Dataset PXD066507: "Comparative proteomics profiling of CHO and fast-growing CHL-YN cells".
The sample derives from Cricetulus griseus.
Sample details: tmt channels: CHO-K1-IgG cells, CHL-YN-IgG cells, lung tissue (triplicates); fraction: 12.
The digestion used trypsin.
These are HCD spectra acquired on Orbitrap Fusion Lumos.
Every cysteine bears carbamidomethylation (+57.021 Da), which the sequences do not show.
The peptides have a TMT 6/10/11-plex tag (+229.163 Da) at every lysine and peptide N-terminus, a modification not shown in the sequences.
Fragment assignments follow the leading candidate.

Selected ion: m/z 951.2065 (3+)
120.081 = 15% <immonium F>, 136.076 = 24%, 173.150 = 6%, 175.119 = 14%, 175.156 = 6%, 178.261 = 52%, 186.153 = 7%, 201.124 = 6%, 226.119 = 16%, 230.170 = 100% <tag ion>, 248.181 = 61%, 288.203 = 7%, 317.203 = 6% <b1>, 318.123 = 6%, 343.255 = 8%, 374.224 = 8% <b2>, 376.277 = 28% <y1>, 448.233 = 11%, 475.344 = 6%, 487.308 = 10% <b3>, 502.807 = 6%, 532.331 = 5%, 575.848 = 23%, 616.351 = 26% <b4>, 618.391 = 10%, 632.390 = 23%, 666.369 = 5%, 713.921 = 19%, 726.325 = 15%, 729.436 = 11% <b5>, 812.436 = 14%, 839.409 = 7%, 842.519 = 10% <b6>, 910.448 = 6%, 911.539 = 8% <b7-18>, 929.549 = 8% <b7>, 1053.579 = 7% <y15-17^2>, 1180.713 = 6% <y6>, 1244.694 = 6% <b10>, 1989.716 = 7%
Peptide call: SGIEILSLSDAENLGKENFK
Probability: 0.99
Mods: only the fixed ones; Formula: C118[13C]12H214N27[15N]3O40; Calculated mass: 2850.5947 Da; Error: +1.0 ppm; Explained intensity: 40%; Protein: Long-chain-fatty-acid--CoA ligase (Acsl5, A0A8C2MK35); Residues: 226-245; Neutral mass: 2850.598 Da